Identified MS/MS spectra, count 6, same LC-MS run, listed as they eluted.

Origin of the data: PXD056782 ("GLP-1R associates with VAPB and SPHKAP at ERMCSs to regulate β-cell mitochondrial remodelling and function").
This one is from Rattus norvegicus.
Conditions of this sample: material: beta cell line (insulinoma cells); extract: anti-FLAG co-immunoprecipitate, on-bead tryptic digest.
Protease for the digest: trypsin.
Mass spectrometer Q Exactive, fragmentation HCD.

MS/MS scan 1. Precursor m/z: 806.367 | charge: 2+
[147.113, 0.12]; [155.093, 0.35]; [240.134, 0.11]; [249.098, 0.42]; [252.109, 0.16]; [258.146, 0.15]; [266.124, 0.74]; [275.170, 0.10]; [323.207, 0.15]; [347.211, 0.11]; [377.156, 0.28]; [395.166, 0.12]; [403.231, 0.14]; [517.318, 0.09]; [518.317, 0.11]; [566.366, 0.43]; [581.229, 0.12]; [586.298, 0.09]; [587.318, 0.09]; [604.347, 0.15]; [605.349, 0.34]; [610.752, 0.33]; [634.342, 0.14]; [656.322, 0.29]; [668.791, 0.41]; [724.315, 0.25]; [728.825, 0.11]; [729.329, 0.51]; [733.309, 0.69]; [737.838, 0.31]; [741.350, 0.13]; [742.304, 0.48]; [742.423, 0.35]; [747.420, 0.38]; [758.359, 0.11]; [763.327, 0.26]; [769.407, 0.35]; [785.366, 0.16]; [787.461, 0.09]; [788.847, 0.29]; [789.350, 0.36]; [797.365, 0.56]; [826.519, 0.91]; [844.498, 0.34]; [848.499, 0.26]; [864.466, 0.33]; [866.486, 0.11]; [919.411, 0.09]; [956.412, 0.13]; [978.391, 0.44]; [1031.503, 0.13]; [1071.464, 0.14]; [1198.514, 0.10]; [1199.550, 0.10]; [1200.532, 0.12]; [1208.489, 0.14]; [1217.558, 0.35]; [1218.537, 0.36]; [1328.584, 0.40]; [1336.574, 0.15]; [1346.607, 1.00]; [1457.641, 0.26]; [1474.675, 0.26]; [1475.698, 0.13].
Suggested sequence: HQEGEIFDTEKEK, carrying a sodium ion in place of a proton (+21.982 Da) at an undetermined site (90%)
Peak annotations: y1 (147.113), b2-NH3 (249.098), y2-H2O (258.146), b2 (266.124), b3-H2O (377.156), b3 (395.166), b5 (581.229), y5 (634.342), b11(2+) (668.791), b12-H2O(2+) (724.315), y12-H2O(2+) (728.825), y12-NH3(2+) (729.329), b12(2+) (733.309), y12(2+) (737.838), p-H2O(2+) (797.365), b8 (978.391), y8 (1031.503), y10-H2O (1199.550), y10-NH3 (1200.532), b10 (1208.489), y10 (1217.558), y11-H2O (1328.584), b11 (1336.574), y11 (1346.607), y12-NH3 (1457.641), y12 (1474.675)

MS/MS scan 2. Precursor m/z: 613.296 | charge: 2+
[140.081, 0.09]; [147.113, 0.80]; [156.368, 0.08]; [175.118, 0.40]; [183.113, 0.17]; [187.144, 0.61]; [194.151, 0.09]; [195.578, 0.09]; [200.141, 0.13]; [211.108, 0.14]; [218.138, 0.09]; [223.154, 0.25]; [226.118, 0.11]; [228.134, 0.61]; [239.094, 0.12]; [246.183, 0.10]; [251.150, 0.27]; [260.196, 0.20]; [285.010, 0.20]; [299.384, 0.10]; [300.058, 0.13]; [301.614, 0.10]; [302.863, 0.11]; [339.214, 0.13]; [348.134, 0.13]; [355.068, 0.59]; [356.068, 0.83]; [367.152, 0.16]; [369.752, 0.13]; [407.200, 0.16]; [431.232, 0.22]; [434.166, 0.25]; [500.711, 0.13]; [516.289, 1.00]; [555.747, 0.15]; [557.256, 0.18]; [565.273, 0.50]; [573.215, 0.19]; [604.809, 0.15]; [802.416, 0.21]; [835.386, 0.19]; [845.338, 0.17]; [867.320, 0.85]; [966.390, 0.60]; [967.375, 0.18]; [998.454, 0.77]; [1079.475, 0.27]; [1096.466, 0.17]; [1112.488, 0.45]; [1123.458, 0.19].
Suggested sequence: LNYSDHDVIK, carrying a sodium ion in place of a proton (+21.982 Da) at an undetermined site (90%)
Peak annotations: y1 (147.113), a2 (200.141), b2-NH3 (211.108), b2 (228.134), y2 (260.196), b7(2+) (434.166), y7 (835.386), b7 (867.320), b8 (966.390), y8 (998.454), b9 (1079.475), y9 (1112.488)

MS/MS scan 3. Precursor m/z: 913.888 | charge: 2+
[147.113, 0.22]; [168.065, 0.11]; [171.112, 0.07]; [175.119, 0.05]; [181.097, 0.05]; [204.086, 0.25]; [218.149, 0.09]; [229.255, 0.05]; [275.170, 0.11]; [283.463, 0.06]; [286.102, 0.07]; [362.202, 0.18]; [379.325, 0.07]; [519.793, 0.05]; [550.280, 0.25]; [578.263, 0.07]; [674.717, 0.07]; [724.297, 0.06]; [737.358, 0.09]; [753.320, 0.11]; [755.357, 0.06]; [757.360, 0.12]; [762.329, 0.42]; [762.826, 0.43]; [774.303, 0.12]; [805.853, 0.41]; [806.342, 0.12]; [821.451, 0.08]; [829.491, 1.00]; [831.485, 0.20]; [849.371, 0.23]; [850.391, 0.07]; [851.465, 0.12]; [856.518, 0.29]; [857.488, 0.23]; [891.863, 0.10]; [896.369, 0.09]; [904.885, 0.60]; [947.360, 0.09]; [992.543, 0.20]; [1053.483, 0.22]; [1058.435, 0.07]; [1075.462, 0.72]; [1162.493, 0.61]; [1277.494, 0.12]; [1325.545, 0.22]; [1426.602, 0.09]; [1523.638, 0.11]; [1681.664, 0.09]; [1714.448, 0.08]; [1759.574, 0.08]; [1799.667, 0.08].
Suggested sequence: ESSPTYSPGFSDSTSGAK, carrying a sodium ion in place of a proton (+21.982 Da) at an undetermined site (90%)
Peak annotations: y1 (147.113), y2 (218.149), y3 (275.170), b3-H2O (286.102), y4 (362.202), y6 (550.280), y15-H2O(2+) (753.320), y15(2+) (762.329), y15(2+)+i (762.826), y16(2+) (805.853), b8 (849.371), p-H2O(2+) (904.885), y11-NH3 (1058.435), y11 (1075.462), y12 (1162.493), b12 (1277.494), y13 (1325.545), y14 (1426.602), y15 (1523.638)

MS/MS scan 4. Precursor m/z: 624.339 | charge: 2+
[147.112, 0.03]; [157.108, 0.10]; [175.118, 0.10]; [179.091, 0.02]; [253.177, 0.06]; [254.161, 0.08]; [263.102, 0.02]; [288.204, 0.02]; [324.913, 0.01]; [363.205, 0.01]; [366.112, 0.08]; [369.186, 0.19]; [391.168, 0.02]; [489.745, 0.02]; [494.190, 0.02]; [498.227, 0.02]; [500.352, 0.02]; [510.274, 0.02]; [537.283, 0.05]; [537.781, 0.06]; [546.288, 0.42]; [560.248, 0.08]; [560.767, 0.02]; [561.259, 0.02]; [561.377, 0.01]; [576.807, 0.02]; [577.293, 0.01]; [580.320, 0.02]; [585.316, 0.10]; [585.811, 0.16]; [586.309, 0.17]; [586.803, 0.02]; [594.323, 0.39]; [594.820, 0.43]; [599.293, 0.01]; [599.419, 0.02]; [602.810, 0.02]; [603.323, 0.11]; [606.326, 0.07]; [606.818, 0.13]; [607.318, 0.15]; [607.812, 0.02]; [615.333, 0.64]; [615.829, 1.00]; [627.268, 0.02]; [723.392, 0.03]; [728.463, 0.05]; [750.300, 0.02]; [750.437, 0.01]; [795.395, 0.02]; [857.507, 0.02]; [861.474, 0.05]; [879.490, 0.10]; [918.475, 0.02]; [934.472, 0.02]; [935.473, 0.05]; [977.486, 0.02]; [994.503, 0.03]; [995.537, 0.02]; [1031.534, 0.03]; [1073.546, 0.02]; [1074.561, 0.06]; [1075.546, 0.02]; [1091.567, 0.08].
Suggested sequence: RPDEEVLVLR with a sodium ion in place of a proton (+21.982 Da) (unlocalised) (90%)
Peak annotations: y1-H2O (157.108), y1 (175.118), b2 (254.161), y2 (288.204), b3 (369.186), b4 (498.227), y4 (500.352), b9(2+) (537.283), y9-NH3(2+) (537.781), y9(2+) (546.288), y5 (599.419), p-H2O(2+) (615.333), p-NH3(2+) (615.829), y6 (750.437), y7-H2O (861.474), y7 (879.490), y8-NH3 (977.486), y8 (994.503), b9 (1073.546), y9 (1091.567)

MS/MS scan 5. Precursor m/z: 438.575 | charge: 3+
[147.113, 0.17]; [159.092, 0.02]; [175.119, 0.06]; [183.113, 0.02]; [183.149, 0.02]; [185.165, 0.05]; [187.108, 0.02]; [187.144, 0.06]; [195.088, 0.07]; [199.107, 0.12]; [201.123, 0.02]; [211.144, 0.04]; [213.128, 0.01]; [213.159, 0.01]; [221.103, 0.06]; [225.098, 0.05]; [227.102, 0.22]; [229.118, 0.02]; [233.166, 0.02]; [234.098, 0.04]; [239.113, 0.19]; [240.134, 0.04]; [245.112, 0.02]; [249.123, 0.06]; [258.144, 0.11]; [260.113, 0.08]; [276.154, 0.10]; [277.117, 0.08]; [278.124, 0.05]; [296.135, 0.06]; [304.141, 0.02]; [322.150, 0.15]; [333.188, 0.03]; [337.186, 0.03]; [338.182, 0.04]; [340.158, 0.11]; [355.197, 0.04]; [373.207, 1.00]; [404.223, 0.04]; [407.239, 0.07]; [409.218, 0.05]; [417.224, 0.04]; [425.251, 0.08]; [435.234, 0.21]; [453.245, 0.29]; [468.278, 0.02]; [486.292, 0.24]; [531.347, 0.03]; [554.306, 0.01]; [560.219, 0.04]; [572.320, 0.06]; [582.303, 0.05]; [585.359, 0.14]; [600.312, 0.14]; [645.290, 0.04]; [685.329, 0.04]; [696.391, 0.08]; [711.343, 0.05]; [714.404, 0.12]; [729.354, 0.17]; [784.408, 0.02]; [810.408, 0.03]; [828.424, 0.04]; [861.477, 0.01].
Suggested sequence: HTTIFEVLPQ(deam)K (99%)
Peak annotations: y1 (147.113), int LP-CO (183.149), int VL-CO (185.165), y3(2+) (187.108), int PQ(deam)-CO (199.107), int EV-CO (201.123), int LP (211.144), int VL (213.159), b2-H2O (221.103), int PQ(deam) (227.102), int EV (229.118), b2 (239.113), int FE-CO (249.123), y2-H2O (258.144), y2 (276.154), int FE (277.117), b3-H2O (322.150), b3 (340.158), y3-H2O (355.197), y3 (373.207), a4 (425.251), b4-H2O (435.234), b4 (453.245), y4-H2O (468.278), y4 (486.292), a5 (572.320), b5-H2O (582.303), y5 (585.359), b5 (600.312), y6-H2O (696.391), b6-H2O (711.343), y6 (714.404), b6 (729.354), b7-H2O (810.408), b7 (828.424), y7 (861.477)

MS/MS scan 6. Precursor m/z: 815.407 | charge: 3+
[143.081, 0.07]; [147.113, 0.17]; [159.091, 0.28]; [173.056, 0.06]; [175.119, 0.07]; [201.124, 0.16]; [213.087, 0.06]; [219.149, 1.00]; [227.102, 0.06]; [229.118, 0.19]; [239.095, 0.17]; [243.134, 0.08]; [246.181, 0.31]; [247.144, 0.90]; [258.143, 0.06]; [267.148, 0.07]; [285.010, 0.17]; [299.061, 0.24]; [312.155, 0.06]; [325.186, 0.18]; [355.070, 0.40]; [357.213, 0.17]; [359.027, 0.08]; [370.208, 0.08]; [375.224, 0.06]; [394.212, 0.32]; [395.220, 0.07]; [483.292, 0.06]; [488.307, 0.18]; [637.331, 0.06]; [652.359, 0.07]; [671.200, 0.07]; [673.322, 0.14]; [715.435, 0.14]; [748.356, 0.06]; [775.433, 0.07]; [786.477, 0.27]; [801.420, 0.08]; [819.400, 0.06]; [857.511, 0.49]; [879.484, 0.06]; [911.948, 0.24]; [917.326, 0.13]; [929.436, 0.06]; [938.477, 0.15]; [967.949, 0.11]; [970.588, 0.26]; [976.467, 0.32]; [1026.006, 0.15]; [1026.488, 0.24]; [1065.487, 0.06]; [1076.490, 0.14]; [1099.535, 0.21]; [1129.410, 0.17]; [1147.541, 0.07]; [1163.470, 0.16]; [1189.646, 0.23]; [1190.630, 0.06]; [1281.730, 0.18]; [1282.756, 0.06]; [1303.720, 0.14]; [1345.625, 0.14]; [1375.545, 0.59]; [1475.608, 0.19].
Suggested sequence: VFFVESVCDDPDVIAANILEVK, carrying a sodium ion in place of a proton (+21.982 Da) at an undetermined site (90%)
Peak annotations: int AA (143.081), y1 (147.113), int VE-CO (201.124), int DP (213.087), a2 (219.149), int VE (229.118), int LE (243.134), y2 (246.181), b2 (247.144), y3-H2O (357.213), int IAAN (370.208), y3 (375.224), b3 (394.212), y4 (488.307), y12(2+) (652.359), y6 (715.435), y7 (786.477), y8 (857.511), y17(2+) (911.948), y18-NH3(2+) (967.949), y9 (970.588), y18(2+) (976.467), y19(2+) (1026.006), y20(2+) (1099.535), y11-NH3 (1189.646), y12 (1303.720), b12 (1375.545)